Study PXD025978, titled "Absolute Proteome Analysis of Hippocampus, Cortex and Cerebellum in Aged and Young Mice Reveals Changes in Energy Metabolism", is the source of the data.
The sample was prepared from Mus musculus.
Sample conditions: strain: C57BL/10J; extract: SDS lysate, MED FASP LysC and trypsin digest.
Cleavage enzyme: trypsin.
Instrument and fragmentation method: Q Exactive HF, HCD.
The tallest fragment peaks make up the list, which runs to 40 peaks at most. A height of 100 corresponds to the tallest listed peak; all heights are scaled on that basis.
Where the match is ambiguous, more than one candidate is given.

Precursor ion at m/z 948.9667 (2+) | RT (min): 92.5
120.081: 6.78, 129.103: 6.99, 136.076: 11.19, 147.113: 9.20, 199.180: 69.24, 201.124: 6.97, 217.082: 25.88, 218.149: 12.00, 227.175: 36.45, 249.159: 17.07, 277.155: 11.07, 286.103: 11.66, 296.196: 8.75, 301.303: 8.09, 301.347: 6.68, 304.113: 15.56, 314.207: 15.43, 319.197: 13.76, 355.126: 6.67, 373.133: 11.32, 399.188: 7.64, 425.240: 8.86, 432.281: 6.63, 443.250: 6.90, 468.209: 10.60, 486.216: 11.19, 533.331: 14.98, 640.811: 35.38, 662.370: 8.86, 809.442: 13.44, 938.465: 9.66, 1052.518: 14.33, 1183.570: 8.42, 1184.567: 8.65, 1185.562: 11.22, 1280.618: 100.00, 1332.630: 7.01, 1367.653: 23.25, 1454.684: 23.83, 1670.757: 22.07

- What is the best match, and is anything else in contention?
    LISESSPMNEFETLTAK, probability 0.99

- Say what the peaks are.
  1280.618 (y11); 199.180 (a2); 227.175 (b2); 640.811 (y11++); 217.082 (int SE); 1454.684 (y13); 1367.653 (y12); 1670.757 (y15); 304.113 (int SES); 314.207 (b3); 533.331 (y5); 1052.518 (y9); 319.197 (y3); 809.442 (y7); 218.149 (y2); 286.103 (int SES-H2O); 1185.562 (y10 2nd isotope); 147.113 (y1); 662.370 (y6); 425.240 (b4-H2O); 296.196 (b3-H2O); 1184.567 (y10 isotope); 1183.570 (y10); 129.103 (y1-H2O); 201.124 (y2-NH3); 443.250 (b4); 120.081 (imm(F)); 432.281 (y4)

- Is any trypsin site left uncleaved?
  No missed cleavages.